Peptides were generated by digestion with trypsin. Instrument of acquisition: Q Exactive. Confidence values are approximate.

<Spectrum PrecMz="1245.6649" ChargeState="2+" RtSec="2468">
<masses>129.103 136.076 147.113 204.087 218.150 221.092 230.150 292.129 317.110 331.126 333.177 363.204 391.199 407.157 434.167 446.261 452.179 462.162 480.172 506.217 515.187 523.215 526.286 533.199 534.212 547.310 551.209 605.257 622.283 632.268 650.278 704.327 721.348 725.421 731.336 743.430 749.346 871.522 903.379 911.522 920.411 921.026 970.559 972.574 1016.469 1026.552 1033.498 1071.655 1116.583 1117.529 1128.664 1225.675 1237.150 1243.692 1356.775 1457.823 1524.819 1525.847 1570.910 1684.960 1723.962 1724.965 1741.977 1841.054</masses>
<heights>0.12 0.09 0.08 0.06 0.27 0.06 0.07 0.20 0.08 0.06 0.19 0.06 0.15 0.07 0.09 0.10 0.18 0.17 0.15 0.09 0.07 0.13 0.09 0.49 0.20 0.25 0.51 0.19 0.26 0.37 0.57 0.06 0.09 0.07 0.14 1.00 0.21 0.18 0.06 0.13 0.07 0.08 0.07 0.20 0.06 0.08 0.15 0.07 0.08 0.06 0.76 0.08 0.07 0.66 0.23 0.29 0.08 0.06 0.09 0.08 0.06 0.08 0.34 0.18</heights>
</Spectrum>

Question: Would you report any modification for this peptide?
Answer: Yes. Mods: deamidation on N14.

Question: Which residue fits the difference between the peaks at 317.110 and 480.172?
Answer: Gap 163.062: tyrosine (Y), residue mass 163.063.

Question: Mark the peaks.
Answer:
* 147.113 = y(1)
* 218.150 = y(2)
* 333.177 = y(3)
* 446.261 = y(4)
* 547.310 = y(5)
* 743.430 = y(7)
* 871.522 = y(8)
* 972.574 = y(9)
* 1128.664 = y(11)
* 1243.692 = y(12)
* 1356.775 = y(13)
* 1457.823 = y(14)
* 1570.910 = y(15)
* 1684.960 = y(16)
* 1741.977 = y(17)
* 1841.054 = y(18)
* 921.026 = y(18)++
* 970.559 = y(19)++
* 317.110 = b(4)
* 480.172 = b(5)
* 551.209 = b(6)
* 650.278 = b(7)
* 749.346 = b(8)
* 920.411 = b(10)
* 1033.498 = b(11)
* 129.103 = y(1)-H2O
* 725.421 = y(7)-H2O
* 1225.675 = y(12)-H2O
* 1723.962 = y(17)-H2O
* 462.162 = b(5)-H2O
* 533.199 = b(6)-H2O
* 632.268 = b(7)-H2O
* 731.336 = b(8)-H2O
* 903.379 = b(10)-NH3
* 1016.469 = b(11)-NH3
* 452.179 = a(5)
* 523.215 = a(6)
* 622.283 = a(7)
* 721.348 = a(8)
* 1237.150 = p-NH3++
* 221.092 = int(GY)
* 230.150 = int(TK)
* 292.129 = int(GYA)
* 391.199 = int(GYAV)
* 407.157 = int(DGYA)
* 526.286 = int(PVTLD)
* 136.076 = immonium Y
* 1724.965 = y(17)-H2O M+1

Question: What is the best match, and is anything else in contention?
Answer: SGDGYAVVGNLTLN[Deamidated]GVTKPVTLDAK
Estimated confidence: very strong, 99%

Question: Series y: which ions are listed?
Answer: y1, y2, y3, y4, y5, y7, y8, y9, y11, y12, y13, y14, y15, y16, y17, y18 and y19.

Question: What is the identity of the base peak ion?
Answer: The signal at m/z 743.430 is annotated y(7): the last 7 residues (PVTLDAK), charge 1+.